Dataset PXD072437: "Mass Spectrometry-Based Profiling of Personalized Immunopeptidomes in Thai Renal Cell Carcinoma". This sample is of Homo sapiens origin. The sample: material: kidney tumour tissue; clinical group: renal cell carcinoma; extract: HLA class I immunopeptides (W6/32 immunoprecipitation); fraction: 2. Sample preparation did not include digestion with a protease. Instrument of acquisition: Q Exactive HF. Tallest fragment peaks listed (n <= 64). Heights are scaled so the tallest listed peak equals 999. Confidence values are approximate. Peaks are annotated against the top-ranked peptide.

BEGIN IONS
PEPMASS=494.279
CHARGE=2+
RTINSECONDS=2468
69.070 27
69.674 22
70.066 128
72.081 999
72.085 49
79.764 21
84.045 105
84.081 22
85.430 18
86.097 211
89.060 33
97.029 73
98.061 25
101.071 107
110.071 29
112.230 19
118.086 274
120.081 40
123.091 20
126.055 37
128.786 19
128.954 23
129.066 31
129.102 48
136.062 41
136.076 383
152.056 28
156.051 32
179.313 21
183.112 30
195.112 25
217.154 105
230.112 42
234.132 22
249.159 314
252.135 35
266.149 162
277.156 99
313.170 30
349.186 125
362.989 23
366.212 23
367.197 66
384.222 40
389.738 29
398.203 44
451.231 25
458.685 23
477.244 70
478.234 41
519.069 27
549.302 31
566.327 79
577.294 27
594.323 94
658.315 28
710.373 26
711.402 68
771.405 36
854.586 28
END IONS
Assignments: 118.086: y1+ +V; 217.154: y2+ +V; 195.112: b2+ +PP; 266.149: b3+ +A; 577.294: b6+ +PVD; 771.405: b8+ +PP; 549.302: a6+; 70.066: imm P; 72.081: imm V
Match: PPAPVDPPVV [75%]; anything else [25%]
Precursor neutral mass: 986.543 Da